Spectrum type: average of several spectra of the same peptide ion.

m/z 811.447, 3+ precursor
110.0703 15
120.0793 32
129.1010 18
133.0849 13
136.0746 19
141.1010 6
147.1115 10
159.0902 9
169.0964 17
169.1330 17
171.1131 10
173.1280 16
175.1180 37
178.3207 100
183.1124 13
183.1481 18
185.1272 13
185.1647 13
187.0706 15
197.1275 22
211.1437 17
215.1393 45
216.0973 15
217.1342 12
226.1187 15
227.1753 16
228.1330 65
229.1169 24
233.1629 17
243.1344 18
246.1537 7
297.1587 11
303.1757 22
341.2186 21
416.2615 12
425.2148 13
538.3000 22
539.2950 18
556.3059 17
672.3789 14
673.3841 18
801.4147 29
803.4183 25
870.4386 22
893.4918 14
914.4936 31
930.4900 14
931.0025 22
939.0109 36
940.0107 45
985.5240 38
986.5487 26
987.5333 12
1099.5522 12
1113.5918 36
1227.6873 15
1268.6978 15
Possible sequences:
- LNISQPPLSQQIQALEQQIGAR [99%]
Modified residues: none
Elemental formula: C105H178N32O34
Calculated monoisotopic mass: 2431.3183 Da
Residues the ladder does not order: L1-N2, S4-Q5, P6-I12
Annotation: 175.1180 y1 | 228.1330 b2 | 246.1537 y2 | 303.1757 y3 | 341.2186 b3 | 416.2615 y4 | 538.3000 b5-H2O | 556.3059 b5 | 672.3789 y6 | 801.4147 y7 | 914.4936 y8 | 930.4900 y17-NH3++ | 931.0025 y17-NH3++ isotope | 939.0109 y17++ | 985.5240 y9 | 1113.5918 y10

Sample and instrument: The sample under study is from Escherichia coli. The fragments were produced by HCD.